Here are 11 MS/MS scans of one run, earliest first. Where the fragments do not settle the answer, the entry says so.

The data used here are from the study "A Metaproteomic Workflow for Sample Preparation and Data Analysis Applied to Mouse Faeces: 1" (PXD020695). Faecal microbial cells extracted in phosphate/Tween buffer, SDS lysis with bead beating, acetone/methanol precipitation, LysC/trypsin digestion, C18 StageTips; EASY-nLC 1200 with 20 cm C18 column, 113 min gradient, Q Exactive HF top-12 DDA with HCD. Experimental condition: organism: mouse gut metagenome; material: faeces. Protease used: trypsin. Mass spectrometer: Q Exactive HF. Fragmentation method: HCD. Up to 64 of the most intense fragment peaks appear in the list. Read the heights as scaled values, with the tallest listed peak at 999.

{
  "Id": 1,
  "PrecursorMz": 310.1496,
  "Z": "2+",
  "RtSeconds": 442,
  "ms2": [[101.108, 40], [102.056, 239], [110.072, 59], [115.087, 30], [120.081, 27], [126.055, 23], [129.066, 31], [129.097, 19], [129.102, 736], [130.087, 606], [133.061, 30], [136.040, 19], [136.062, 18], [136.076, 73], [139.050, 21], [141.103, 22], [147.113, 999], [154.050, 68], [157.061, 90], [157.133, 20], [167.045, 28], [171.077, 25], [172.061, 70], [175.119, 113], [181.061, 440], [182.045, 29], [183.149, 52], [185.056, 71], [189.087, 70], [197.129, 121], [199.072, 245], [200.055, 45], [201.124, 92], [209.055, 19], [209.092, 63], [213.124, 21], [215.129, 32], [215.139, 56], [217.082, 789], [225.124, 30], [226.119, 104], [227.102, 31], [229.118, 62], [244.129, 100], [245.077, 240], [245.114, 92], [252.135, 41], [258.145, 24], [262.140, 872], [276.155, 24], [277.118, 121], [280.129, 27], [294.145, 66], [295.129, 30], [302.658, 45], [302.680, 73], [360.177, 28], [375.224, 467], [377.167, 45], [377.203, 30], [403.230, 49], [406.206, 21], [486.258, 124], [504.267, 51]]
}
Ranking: none found
Observed mass: 618.285 Da

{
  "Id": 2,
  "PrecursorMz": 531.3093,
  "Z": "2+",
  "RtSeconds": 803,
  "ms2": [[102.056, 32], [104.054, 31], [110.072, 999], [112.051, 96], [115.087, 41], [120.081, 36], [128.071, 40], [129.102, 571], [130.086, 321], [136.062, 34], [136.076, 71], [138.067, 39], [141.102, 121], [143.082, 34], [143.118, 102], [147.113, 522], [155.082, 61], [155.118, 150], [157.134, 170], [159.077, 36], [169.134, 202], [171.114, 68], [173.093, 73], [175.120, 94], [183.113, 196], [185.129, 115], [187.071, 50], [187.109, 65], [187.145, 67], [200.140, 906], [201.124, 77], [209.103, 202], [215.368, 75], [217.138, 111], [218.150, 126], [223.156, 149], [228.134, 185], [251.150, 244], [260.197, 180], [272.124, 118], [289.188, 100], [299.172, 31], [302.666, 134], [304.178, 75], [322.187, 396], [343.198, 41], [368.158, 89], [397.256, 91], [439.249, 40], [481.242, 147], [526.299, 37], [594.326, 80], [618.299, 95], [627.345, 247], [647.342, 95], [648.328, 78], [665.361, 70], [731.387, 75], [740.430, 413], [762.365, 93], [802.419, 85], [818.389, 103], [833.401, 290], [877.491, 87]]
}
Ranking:
- IAHLTEHLK [98%]
Chemical formula: C48H80N14O13 | Calculated mass: 1060.6029 Da | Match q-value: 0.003 | Observed mass: 1060.604 Da
Assignments:
- imm E, 102.056
- imm H, 110.072
- y1-H2O+, 129.102
- y1-NH3+, 130.086
- y1+, 147.113
- a2+, 157.134
- b2+, 185.129
- AH internal, 209.103
- HL-CO internal, 223.156
- HL internal, 251.150
- y2+, 260.197
- b3-H2O+, 304.178
- b3+, 322.187
- TEH internal, 368.158
- y3+, 397.256
- y7++, 439.249
- HLTE internal, 481.242
- y4+, 526.299
- y5+, 627.345
- b6+, 665.361
- y6+, 740.430
- b7+, 802.419
- y7+, 877.491

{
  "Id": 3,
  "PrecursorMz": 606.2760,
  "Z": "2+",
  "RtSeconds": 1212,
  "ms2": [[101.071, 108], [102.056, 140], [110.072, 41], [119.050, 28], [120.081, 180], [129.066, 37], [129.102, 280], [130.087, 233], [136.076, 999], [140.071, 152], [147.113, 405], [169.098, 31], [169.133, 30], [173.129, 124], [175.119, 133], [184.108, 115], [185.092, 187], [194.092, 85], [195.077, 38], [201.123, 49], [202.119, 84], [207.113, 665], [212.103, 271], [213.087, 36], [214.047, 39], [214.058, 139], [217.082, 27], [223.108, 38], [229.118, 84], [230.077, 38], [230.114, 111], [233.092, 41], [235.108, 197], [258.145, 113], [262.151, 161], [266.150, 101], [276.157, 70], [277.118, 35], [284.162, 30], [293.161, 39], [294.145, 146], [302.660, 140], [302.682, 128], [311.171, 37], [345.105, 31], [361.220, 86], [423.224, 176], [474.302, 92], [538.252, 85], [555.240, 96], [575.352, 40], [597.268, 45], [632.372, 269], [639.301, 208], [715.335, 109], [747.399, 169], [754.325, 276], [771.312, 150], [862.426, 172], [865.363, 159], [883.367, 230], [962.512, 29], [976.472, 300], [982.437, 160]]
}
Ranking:
- QTVEDTDFEK [99%]
Chemical formula: C51H78N12O22 | Calculated mass: 1210.5354 Da | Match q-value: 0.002 | Observed mass: 1210.537 Da
Assignments:
- a1+, 101.071
- imm E, 102.056
- imm F, 120.081
- y1-H2O+, 129.102
- y1-NH3+, 130.087
- y1+, 147.113
- a2+, 202.119
- b2-H2O+, 212.103
- b2-NH3+, 213.087
- b2+, 230.114
- y2-H2O+, 258.145
- y2+, 276.157
- b3-H2O+, 311.171
- y3+, 423.224
- y4+, 538.252
- b5-H2O+, 555.240
- prec-H2O++, 597.268
- y5+, 639.301
- y6+, 754.325
- b7-H2O+, 771.312
- y7-H2O+, 865.363
- y7+, 883.367
- y8+, 982.437

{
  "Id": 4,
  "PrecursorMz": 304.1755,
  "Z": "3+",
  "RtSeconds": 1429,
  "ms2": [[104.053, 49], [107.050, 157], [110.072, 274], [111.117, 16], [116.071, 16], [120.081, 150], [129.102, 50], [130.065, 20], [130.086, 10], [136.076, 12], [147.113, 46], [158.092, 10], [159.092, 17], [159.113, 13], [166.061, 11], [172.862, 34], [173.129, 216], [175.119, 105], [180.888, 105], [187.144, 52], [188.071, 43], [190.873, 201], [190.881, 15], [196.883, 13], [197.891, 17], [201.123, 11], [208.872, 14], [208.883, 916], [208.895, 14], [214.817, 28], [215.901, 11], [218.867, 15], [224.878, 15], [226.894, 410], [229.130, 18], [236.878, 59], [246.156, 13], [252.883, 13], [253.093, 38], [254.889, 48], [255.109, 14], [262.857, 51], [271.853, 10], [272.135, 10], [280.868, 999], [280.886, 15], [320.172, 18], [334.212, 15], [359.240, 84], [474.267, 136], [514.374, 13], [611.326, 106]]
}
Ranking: none found
Observed mass: 909.505 Da

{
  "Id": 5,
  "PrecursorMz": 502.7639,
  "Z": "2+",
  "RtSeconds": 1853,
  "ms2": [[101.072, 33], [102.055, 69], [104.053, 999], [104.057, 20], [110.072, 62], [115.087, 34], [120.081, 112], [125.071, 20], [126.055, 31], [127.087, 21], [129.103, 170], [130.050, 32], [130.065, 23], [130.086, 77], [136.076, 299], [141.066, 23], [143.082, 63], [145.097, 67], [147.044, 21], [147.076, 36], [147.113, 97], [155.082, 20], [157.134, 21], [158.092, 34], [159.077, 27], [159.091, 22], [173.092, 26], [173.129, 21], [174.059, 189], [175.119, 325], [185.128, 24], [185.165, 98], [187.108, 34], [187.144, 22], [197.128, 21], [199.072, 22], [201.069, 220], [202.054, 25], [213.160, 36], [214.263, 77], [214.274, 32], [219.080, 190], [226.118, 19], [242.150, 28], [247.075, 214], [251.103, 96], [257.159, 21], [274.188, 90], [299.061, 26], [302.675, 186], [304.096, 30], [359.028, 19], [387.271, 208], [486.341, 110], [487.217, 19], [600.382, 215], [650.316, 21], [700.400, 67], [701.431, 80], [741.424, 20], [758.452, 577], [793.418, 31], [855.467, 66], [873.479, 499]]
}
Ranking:
- MDGTNVLVR [99%]
Chemical formula: C41H73N13O14S | Calculated mass: 1003.5121 Da | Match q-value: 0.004 | Observed mass: 1003.513 Da
Assignments:
- imm M, 104.053
- GT-H2O internal, 141.066
- y1-NH3+, 158.092
- GT internal, 159.077
- y1+, 175.119
- VL-CO internal, 185.165
- VL internal, 213.160
- a2+, 219.080
- b2+, 247.075
- y2-NH3+, 257.159
- y2+, 274.188
- b3+, 304.096
- y3+, 387.271
- y4+, 486.341
- y5+, 600.382
- y6+, 701.431
- y7-NH3+, 741.424
- y7+, 758.452
- y8-H2O+, 855.467
- y8+, 873.479

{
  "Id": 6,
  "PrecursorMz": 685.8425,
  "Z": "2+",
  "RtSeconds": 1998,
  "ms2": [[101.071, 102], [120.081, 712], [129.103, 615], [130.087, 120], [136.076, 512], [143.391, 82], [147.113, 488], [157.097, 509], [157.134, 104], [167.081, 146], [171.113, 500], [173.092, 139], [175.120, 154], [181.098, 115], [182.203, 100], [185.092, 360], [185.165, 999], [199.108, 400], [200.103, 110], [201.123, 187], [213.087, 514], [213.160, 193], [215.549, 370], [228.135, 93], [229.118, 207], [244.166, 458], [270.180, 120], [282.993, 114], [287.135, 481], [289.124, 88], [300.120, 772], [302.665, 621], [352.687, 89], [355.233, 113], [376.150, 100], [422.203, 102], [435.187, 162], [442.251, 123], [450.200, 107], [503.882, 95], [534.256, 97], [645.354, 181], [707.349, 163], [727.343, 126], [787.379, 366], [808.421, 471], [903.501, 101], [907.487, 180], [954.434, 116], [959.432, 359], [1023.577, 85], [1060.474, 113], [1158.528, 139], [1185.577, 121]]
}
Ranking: none found
Observed mass: 1369.670 Da

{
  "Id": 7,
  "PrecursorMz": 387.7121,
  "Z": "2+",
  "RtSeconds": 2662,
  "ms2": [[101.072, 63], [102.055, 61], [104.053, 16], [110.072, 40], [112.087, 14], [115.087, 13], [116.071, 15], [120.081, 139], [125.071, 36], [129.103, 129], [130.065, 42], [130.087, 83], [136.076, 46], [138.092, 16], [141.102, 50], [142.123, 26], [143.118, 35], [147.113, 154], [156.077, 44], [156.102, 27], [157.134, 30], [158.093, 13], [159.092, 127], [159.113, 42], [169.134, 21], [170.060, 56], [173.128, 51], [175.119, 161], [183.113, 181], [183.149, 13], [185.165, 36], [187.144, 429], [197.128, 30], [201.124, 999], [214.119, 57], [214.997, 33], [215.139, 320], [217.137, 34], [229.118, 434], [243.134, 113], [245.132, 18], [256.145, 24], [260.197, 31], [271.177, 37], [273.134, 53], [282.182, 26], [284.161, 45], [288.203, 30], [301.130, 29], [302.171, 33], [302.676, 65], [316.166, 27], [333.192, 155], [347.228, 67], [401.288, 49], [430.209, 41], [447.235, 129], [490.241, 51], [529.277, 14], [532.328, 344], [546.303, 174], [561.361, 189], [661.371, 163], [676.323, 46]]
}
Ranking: no peptide assigned
Observed mass: 773.410 Da

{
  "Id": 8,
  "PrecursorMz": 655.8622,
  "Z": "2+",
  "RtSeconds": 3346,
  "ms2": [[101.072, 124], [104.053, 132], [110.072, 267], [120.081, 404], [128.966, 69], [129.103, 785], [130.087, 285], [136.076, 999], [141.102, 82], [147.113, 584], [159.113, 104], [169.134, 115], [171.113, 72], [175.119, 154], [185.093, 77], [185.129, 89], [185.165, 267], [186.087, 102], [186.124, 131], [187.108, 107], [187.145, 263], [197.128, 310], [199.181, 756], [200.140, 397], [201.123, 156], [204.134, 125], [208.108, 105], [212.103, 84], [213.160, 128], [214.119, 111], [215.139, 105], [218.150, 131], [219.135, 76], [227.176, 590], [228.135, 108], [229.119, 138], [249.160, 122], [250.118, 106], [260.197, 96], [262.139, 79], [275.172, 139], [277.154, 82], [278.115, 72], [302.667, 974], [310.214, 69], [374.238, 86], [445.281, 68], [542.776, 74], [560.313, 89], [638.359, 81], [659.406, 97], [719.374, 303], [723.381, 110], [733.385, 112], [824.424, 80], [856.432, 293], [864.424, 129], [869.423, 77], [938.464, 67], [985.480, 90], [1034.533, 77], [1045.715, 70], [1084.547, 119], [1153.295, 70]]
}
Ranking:
- IIVEHMVDNLK [98%]
Chemical formula: C58H99N15O17S | Calculated mass: 1309.7064 Da | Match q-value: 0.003 | Observed mass: 1309.710 Da
Assignments:
- imm M, 104.053
- imm H, 110.072
- y1-H2O+, 129.103
- y1-NH3+, 130.087
- y1+, 147.113
- a2+, 199.181
- b2+, 227.176
- y2+, 260.197
- y3+, 374.238
- y9++, 542.776
- y6+, 719.374
- b6+, 723.381
- y7+, 856.432
- y8+, 985.480
- y9+, 1084.547

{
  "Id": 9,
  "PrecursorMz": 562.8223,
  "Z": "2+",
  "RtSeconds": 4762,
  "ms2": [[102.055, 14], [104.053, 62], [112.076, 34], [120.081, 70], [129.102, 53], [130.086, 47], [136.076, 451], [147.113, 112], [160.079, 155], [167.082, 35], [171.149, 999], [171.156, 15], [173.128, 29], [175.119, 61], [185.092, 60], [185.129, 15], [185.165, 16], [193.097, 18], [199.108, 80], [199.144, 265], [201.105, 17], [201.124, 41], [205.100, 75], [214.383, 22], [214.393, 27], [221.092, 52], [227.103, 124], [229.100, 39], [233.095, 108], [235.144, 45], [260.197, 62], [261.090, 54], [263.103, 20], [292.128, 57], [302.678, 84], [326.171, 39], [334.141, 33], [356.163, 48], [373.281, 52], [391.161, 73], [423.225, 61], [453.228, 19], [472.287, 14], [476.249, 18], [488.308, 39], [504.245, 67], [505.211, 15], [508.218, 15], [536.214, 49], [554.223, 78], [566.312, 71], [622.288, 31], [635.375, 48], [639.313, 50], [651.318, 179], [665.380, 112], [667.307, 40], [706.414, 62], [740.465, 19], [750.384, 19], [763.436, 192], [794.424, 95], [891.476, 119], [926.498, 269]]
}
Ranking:
- VVYGAFDIIK [99%]
Chemical formula: C55H85N11O14 | Calculated mass: 1123.6277 Da | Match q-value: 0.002 | Observed mass: 1123.630 Da
Assignments:
- imm F, 120.081
- y1-H2O+, 129.102
- y1-NH3+, 130.086
- imm Y, 136.076
- y1+, 147.113
- a2+, 171.149
- YG-CO internal, 193.097
- b2+, 199.144
- YG internal, 221.092
- y2+, 260.197
- FD internal, 263.103
- YGA internal, 292.128
- AFD internal, 334.141
- y3+, 373.281
- GAFD internal, 391.161
- y4+, 488.308
- y5+, 635.375
- y6+, 706.414
- y7+, 763.436
- y8+, 926.498

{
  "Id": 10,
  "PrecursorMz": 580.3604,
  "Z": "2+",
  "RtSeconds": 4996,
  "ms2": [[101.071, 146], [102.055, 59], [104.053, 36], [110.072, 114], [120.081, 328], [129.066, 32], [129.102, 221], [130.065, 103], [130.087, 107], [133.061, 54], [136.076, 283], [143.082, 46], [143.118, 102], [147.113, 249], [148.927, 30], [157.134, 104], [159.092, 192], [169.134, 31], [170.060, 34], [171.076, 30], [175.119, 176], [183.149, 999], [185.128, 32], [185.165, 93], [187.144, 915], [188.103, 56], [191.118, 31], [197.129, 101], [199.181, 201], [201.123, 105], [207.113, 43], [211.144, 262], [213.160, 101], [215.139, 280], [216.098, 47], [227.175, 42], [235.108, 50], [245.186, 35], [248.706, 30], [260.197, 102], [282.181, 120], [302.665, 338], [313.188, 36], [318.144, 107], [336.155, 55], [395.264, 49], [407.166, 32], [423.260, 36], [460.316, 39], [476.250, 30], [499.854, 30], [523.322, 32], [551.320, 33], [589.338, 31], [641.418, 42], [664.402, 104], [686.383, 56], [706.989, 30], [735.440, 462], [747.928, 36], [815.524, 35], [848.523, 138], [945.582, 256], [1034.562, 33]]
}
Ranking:
- TIPIAIQYLK [99%]
Chemical formula: C56H94N12O14 | Calculated mass: 1158.7012 Da | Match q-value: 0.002 | Observed mass: 1158.706 Da
Assignments:
- imm Q, 101.071
- y1-H2O+, 129.102
- y1-NH3+, 130.087
- imm Y, 136.076
- y1+, 147.113
- a2+, 187.144
- b2-H2O+, 197.129
- b2+, 215.139
- y2+, 260.197
- PIA internal, 282.181
- AIQ internal, 313.188
- IPIA internal, 395.264
- y3+, 423.260
- AIQY internal, 476.250
- PIAIQ internal, 523.322
- y4+, 551.320
- y5+, 664.402
- PIAIQY internal, 686.383
- y6+, 735.440
- y7+, 848.523
- y8+, 945.582

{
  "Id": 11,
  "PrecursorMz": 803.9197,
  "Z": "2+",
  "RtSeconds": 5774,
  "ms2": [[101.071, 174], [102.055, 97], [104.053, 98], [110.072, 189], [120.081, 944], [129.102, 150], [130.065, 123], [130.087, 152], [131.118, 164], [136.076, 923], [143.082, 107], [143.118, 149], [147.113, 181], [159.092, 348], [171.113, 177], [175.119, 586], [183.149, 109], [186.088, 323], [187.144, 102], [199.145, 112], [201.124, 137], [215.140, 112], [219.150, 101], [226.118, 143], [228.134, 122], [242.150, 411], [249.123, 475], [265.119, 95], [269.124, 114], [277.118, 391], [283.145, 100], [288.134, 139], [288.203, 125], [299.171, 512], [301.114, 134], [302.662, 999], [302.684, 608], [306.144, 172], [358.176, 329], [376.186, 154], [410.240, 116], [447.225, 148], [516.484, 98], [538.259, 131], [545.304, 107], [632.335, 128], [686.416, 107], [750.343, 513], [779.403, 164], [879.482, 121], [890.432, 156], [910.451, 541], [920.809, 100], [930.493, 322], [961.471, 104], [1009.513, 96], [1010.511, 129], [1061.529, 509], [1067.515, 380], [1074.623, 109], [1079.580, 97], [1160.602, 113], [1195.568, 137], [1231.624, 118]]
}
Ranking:
- IQGIGAGFIPDTFDR [95%]
Chemical formula: C73H111N19O22 | Calculated mass: 1605.8151 Da | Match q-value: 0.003 | Observed mass: 1605.825 Da
Assignments:
- imm Q, 101.071
- imm F, 120.081
- y1+, 175.119
- GAG internal, 186.088
- GIG internal, 228.134
- b2+, 242.150
- b3+, 299.171
- y4+, 538.259
- y6+, 750.343
- y9+, 1067.515
- y11+, 1195.568